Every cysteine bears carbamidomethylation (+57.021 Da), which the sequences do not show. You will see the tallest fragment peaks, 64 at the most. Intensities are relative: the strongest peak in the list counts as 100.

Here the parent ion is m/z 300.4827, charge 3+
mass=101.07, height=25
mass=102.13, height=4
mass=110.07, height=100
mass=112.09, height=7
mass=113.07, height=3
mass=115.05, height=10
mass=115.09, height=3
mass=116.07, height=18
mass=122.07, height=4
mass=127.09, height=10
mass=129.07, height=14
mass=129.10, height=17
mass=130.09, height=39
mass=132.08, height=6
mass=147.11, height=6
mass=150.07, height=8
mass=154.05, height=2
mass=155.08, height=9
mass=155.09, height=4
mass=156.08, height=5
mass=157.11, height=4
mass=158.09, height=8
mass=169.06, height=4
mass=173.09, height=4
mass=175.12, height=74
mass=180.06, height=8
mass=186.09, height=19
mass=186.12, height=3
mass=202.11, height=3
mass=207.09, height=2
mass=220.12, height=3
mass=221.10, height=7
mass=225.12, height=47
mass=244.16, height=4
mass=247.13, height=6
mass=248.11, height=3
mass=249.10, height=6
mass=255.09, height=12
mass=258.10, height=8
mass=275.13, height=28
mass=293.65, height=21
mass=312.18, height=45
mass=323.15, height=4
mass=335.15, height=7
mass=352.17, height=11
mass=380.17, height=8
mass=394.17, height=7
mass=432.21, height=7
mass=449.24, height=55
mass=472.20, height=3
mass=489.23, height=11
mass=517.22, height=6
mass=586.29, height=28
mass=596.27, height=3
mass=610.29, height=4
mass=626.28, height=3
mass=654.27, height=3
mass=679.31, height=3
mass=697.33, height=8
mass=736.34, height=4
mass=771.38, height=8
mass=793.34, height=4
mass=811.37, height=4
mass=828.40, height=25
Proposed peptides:
1) AGGQHHHR (confidence 99%)
Calculated monoisotopic mass: 898.4270 Da; Error: -0.8 ppm; Share of listed intensity explained: 67%; Bonds covered: 7 of 7; Cleavage: one end was not made by the enzyme; Residues whose order the peaks leave open: none
Peak annotations: a2 at 101.07, immonium H at 110.07, immonium R-NH3 at 112.09, int GG at 115.05, b2 at 129.07, y1-H2O at 157.11, a3 at 158.09, y1 at 175.12, b3 at 186.09, y3^2 at 225.12, int HH-CO at 247.13, int HH at 275.13, y4^2 at 293.65, y2 at 312.18, int GQH at 323.15, int GGQH at 380.17, y3-NH3 at 432.21, y3 at 449.24, y4 at 586.29, y5-NH3 at 697.33, y6 at 771.38, y7-NH3 at 811.37, y7 at 828.40

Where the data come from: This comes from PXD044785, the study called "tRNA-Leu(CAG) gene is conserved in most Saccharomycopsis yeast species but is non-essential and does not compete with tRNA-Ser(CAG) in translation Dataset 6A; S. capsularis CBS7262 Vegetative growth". The sample was prepared from Saccharomycopsis capsularis. Cells scraped from YPD agar; Preomics iST lysis, LysC/trypsin digestion, optional iST column fractionation; C18 nanoLC (60 min for fractions, 180 min for whole lysate) on Q Exactive, DDA top-12 HCD. Conditions of this sample: strain: CBS7262; material: cells; time: vegetative growth, 3 days; medium: YPD agar. Enzyme: trypsin. The mass spectrometer was Q Exactive. Peaks come from MaxQuant's processed lists, in which most multiply charged fragments are given as 1+.